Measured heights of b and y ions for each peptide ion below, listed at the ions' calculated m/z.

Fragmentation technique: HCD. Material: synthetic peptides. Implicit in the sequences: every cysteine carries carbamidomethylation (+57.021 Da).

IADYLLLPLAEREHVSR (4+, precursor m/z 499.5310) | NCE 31
175.119 [3.0] "y1"
185.128 [4.0] "b2"
300.155 [4.0] "b3"
398.551 [18.0] "y10^3"
436.246 [1.0] "y11^3"
456.736 [1.0] "y7^2"
463.219 [8.0] "b4"
492.254 [14.0] "y8^2"
498.278 [2.0] "y4"
548.797 [15.0] "y9^2"
576.303 [13.0] "b5"
597.323 [100.0] "y10^2"
653.865 [18.0] "y11^2"
689.387 [4.0] "b6"
710.407 [23.0] "y12^2"
766.949 [10.0] "y13^2"
848.481 [2.0] "y14^2"

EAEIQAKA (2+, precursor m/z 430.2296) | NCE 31
201.087 [28.6] "b2"
209.126 [5.5] "y4^2"
218.150 [92.3] "y2"
265.668 [5.5] "y5^2"
289.187 [100.0] "y3"
330.130 [13.2] "b3"
417.246 [81.3] "y4"
530.330 [63.7] "y5"
659.372 [37.4] "y6"
730.409 [7.7] "y7"

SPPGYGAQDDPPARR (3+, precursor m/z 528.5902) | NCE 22
185.092 [19.0] "b2"
282.145 [1.0] "b3"
298.685 [23.0] "y5^2"
356.198 [2.0] "y6^2"
541.771 [3.0] "y10^2"
596.363 [7.0] "y5"
623.302 [2.0] "y11^2"
651.813 [7.0] "y12^2"
700.339 [100.0] "y13^2"
988.401 [4.0] "b10"

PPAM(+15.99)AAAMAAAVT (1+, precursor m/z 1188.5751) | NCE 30
195.113 [9.0] "b2"
266.150 [43.0] "b3"
413.185 [61.0] "b4"
484.222 [60.0] "b5"
555.260 [83.0] "b6"
626.297 [100.0] "b7"
757.337 [93.0] "b8"
828.374 [84.0] "b9"
899.411 [87.0] "b10"
970.448 [95.0] "b11"
1069.517 [72.0] "b12"

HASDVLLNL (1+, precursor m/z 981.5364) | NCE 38
209.103 [100.0] "b2"
296.135 [12.0] "b3"
411.162 [89.0] "b4"
510.231 [39.0] "b5"
623.315 [24.0] "b6"
736.399 [12.0] "b7"

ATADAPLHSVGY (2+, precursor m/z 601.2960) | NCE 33
173.092 [85.0] "b2"
182.081 [41.0] "y1"
239.103 [48.0] "y2"
244.129 [6.0] "b3"
338.171 [5.0] "y3"
359.156 [27.0] "b4"
386.703 [12.0] "y7^2"
422.222 [6.0] "y8^2"
425.203 [4.0] "y4"
430.193 [10.0] "b5"
562.262 [60.0] "y5"
675.346 [10.0] "y6"
772.399 [100.0] "y7"
777.389 [13.0] "b8"
843.436 [53.0] "y8"
864.421 [13.0] "b9"
958.463 [47.0] "y9"
963.489 [7.0] "b10"
1020.511 [10.0] "b11"
1029.500 [51.0] "y10"
1130.548 [3.0] "y11"

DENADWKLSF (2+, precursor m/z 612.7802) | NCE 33
166.086 [100.0] "y1"
245.077 [95.0] "b2"
253.118 [69.0] "y2"
359.120 [51.0] "b3"
366.202 [6.0] "y3"
430.157 [21.0] "b4"
494.297 [54.0] "y4"
545.184 [20.0] "b5"
680.377 [40.0] "y5"
731.263 [17.0] "b6"
795.404 [28.0] "y6"
866.441 [17.0] "y7"
972.442 [17.0] "b8"
980.484 [15.0] "y8"
1059.474 [8.0] "b9"